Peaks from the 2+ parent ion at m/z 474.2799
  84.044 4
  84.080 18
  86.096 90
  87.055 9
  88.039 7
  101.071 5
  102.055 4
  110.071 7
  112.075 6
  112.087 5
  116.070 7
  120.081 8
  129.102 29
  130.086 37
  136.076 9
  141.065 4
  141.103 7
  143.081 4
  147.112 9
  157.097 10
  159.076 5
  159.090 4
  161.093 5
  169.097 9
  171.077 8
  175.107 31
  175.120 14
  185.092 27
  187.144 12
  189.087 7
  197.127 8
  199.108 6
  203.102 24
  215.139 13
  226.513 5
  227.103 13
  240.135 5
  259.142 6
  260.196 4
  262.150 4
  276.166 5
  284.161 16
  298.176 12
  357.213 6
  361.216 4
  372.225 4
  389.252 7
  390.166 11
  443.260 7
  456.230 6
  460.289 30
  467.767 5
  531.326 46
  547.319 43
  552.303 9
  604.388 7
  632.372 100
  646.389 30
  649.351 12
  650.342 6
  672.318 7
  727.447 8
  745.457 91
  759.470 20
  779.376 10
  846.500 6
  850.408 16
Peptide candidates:
1. STLVSVVSR (0.99)
Modifications: none
Molecular formula: C40H74N12O14
Error: +0.5 ppm
Backbone bonds with an ion: 7 of 8
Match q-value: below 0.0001
Source protein: Uncharacterized protein (TGME49_312190, S8ERM9)
Taxon: Toxoplasma gondii
Precursor neutral mass: 946.545 Da
Order not shown by the fragments: S1-T2
Peak assignments: 86.096 -> immonium L/I, 547.319 -> y5, 646.389 -> y6, 460.289 -> y4, 759.470 -> y7, 284.161 -> b3-18, 175.120 -> y1, 171.077 -> b2-18, 443.260 -> y4-17, 189.087 -> b2, 161.093 -> a2, 112.087 -> immonium R-17, 361.216 -> y3, 262.150 -> y2

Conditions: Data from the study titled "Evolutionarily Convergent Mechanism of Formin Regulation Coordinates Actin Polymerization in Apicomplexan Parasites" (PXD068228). Sampled organism(s): Toxoplasma gondii ME49. The sample: strain: ME49; extract: in-gel tryptic digest. Enzymatic digestion was performed using trypsin. The instrument used was Orbitrap Eclipse.